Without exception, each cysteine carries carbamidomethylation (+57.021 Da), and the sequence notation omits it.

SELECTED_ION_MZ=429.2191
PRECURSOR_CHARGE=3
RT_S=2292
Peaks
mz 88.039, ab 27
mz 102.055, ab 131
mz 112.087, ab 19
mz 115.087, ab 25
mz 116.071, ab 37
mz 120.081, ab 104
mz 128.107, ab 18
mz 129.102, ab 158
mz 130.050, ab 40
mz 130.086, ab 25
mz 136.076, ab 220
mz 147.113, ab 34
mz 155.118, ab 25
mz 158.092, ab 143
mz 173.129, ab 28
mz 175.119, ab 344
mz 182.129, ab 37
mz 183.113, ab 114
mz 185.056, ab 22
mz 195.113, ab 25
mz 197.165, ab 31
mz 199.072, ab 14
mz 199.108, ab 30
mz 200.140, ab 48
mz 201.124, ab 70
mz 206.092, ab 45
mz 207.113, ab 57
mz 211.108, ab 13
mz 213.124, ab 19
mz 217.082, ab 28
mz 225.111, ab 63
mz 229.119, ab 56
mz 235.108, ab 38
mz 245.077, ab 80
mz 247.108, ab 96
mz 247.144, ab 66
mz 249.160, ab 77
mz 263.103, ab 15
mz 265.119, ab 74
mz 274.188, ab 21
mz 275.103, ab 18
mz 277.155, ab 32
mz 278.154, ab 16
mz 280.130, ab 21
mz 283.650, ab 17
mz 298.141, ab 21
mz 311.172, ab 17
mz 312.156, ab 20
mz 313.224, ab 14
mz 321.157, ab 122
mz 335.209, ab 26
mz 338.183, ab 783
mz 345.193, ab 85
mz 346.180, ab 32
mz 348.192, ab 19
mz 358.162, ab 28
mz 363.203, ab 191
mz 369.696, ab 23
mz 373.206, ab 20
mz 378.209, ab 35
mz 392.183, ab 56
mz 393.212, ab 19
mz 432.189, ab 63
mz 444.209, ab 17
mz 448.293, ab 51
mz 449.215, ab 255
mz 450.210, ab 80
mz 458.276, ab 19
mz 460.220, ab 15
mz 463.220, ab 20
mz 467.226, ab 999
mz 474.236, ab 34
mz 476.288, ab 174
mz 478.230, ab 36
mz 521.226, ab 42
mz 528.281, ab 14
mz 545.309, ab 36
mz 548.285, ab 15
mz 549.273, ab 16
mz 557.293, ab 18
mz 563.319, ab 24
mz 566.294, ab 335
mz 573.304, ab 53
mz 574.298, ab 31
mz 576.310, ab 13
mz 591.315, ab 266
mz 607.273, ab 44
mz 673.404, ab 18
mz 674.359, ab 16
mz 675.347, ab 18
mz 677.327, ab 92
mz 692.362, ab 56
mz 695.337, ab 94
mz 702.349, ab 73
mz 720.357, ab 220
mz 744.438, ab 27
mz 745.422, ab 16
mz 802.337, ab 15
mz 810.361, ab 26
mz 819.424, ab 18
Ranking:
1) KAYLDEVEYR (0.99)
Mods: none
Elemental formula: C58H88N14O19
Theoretical neutral mass: 1284.6350 Da
Precursor error: +0.4 ppm
Matched intensity: 77%
Cleavages seen: 8 of 9
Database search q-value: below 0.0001
Neutral mass: 1284.635 Da
Order taken from the database: K1-A2
Matched peaks: immonium D = 88.039, immonium E = 102.055, immonium R-NH3 = 112.087, immonium Y = 136.076, y1-NH3 = 158.092, y1 = 175.119, b2-H2O = 182.129, b2-NH3 = 183.113, b2 = 200.140, internal LD-CO = 201.124, internal AY-CO = 207.113, internal DE-CO = 217.082, y3-H2O++ = 225.111, internal LD = 229.119, internal AY = 235.108, internal DE = 245.077, internal YL-CO = 249.160, internal YL = 277.155, y4++ = 283.650, y2-NH3 = 321.157, a3 = 335.209, y2 = 338.183, b3-H2O = 345.193, b3-NH3 = 346.180, internal AYL = 348.192, internal LDE = 358.162, b3 = 363.203, internal YLD = 392.183, a4 = 448.293, y3-H2O = 449.215, b4-H2O = 458.276, internal AYLD = 463.220, y3 = 467.226, b4 = 476.288, internal YLDE = 521.226, y4-H2O = 548.285, y4-NH3 = 549.273, a5 = 563.319, y4 = 566.294, b5-H2O = 573.304, b5 = 591.315, y5-H2O = 677.327, a6 = 692.362, y5 = 695.337, b6-H2O = 702.349, b6 = 720.357, y6 = 810.361, b7 = 819.424

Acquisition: Source species: Lathyrus oleraceus. Sample details: material: chloroplast membrane fraction; extract: sucrose gradient membrane fraction, in-gel tryptic digest. The protease here was trypsin. Data acquired on Orbitrap Eclipse.